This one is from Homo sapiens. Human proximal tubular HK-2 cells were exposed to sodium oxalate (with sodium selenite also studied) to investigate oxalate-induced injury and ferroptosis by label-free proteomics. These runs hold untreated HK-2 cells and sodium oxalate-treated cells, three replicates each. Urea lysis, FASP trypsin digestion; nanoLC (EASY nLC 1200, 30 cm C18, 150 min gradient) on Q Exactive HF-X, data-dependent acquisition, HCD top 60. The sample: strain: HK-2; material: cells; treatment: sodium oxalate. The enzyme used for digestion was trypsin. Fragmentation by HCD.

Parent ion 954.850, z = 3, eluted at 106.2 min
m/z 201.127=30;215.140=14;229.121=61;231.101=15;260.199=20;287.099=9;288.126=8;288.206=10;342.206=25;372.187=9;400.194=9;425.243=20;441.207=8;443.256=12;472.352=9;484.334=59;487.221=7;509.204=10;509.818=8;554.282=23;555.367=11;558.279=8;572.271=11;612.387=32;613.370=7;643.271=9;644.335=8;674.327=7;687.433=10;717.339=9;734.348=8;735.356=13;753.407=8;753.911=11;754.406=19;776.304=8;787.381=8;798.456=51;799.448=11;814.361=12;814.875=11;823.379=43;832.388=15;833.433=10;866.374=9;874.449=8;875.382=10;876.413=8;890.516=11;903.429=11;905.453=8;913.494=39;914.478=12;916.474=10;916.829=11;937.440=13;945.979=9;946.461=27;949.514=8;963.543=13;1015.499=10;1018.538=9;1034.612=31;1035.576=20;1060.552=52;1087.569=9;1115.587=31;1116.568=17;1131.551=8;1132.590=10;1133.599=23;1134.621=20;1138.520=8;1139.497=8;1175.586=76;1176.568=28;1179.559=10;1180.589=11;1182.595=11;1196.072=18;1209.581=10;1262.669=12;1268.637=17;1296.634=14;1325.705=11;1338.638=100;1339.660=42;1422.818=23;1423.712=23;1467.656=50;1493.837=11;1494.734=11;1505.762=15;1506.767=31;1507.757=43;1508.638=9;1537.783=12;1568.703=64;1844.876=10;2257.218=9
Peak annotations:
260.199: y2
472.352: y4
509.818: y9^2+
1537.783: y14
874.449: y16^2+
287.099: b3
754.406: b7
1115.587: b10
1325.705: b12
1844.876: b17
1015.499: b19^2+
1196.072: b22^2+
916.474: y17-17^2+
Candidates, best first: {"DGNLVVRPYTPISSDDDKGFVDLVIK": 0.30, "another sequence or form": 0.70}